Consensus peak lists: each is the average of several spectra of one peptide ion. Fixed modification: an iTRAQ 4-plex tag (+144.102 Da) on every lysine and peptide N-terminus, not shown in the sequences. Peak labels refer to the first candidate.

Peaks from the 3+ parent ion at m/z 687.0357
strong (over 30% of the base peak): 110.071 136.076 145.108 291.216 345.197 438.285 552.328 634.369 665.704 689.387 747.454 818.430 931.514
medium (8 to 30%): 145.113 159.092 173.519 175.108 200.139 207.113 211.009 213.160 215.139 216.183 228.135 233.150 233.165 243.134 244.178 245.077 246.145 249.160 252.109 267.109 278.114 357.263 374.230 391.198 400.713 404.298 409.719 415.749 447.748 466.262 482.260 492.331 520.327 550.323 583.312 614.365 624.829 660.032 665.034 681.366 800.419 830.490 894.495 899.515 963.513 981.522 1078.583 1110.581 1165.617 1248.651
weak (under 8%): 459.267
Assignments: 110.071 -> imm(H); 136.076 -> imm(Y); 145.108 -> whole tag; 200.139 -> internal-NL-28; 215.139 -> internal-IE-28; 216.183 -> a1; 228.135 -> internal-NL; 243.134 -> internal-IE; 244.178 -> b1; 252.109 -> internal-HN; 267.109 -> internal-EH; 278.114 -> internal-YN; 291.216 -> y1; 345.197 -> y4(2+); 357.263 -> b2; 391.198 -> internal-LYN; 400.713 -> y5-18(2+); 409.719 -> y5(2+); 438.285 -> y2; 466.262 -> y6(2+); 492.331 -> a3; 520.327 -> b3; 552.328 -> y3; 583.312 -> y8(2+); 634.369 -> b4; 665.704 -> precursor-64(3+); 681.366 -> precursor-17(3+); 689.387 -> y4; 747.454 -> b5; 800.419 -> y5-18; 818.430 -> y5; 830.490 -> b6-64; 894.495 -> b6; 931.514 -> y6; 963.513 -> b7-18; 981.522 -> b7; 1078.583 -> y7; 1110.581 -> b8-18; 1165.617 -> y8; 1248.651 -> y9-64
Possible peptides:
1. VLYNLM[Oxidation]SFIEHNFK | 0.99
Modifications: oxidation on M6; Formula: C91[13C]6H147N21[15N]2O24S; Monoisotopic mass: 2058.0852 Da; Intensity explained: 80%; Residues whose order the peaks leave open: none

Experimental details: The sample was obtained from Plasmodium falciparum. Fragmentation: HCD.